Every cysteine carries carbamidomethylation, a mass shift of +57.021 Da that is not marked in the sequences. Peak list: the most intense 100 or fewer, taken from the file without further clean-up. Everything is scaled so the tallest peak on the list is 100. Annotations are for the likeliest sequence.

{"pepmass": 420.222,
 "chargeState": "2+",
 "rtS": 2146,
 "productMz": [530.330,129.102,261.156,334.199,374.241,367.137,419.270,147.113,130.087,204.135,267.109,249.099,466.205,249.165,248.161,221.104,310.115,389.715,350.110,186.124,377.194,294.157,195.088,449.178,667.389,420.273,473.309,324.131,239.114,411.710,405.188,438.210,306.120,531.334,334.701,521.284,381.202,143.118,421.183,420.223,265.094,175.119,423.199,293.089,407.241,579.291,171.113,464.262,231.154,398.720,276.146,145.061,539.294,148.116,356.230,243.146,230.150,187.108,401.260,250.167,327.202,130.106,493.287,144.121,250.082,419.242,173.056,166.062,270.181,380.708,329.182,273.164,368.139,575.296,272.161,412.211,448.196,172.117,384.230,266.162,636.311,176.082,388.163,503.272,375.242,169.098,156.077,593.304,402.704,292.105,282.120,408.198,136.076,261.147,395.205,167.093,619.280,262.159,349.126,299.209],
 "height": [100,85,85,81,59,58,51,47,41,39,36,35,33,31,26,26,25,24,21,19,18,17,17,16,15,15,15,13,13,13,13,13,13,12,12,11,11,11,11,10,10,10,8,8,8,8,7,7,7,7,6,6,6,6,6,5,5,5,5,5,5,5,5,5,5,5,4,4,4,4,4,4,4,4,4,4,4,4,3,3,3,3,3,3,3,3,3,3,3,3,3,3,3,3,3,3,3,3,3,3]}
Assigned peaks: [(147.113, "y_1"), (204.135, "y_2"), (261.156, "y_3"), (374.241, "y_4"), (473.309, "y_5"), (530.330, "y_6"), (667.389, "y_7"), (334.199, "y_7^2"), (173.056, "b_1"), (310.115, "b_2"), (367.137, "b_3"), (466.205, "b_4"), (579.291, "b_5"), (636.311, "b_6"), (129.102, "y_1-H2O"), (130.087, "y_1-NH3"), (186.124, "y_2-H2O"), (187.108, "y_2-NH3"), (243.146, "y_3-H2O"), (356.230, "y_4-H2O"), (292.105, "b_2-H2O"), (349.126, "b_3-H2O"), (448.196, "b_4-H2O"), (145.061, "a_1"), (282.120, "a_2"), (438.210, "a_4"), (411.710, "parent-NH3^2"), (420.223, "parent^2"), (143.118, "int. LG-CO"), (167.093, "int. HG-CO"), (171.113, "int. LG"), (195.088, "int. HG"), (270.181, "int. GVL"), (294.157, "int. HGV"), (327.202, "int. GVLG"), (407.241, "int. HGVL"), (130.106, "y_1-H2O isotope"), (148.116, "y_1 isotope"), (262.159, "y_3 isotope"), (334.701, "y_7^2 isotope"), (368.139, "b_3 isotope"), (375.242, "y_4 isotope"), (412.211, "parent-NH3^2 isotope"), (531.334, "y_6 isotope")]
ID: (+43.01)-EHGVLGGK 0.99
Bond coverage: 7 of 7
Protein: Putative hydrolase DDAH2 (DDAH2, O95865)
Residues: 44-51
Organism: Homo sapiens
Measured neutral mass: 838.429 Da
Residues whose order the peaks leave open: none

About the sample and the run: This sample is of Homo sapiens origin. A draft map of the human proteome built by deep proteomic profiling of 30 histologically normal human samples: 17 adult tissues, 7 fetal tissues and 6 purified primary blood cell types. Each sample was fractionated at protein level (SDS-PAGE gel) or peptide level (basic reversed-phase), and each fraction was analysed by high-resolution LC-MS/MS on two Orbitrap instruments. Sample conditions: clinical group: histologically normal; time: fetal; material: brain; extract: basic reversed-phase peptide fractionation; method: basic reversed-phase fractionation, LTQ Orbitrap Elite; fraction: 08. Enzymatic digestion was performed using trypsin. Fragmentation mode: HCD.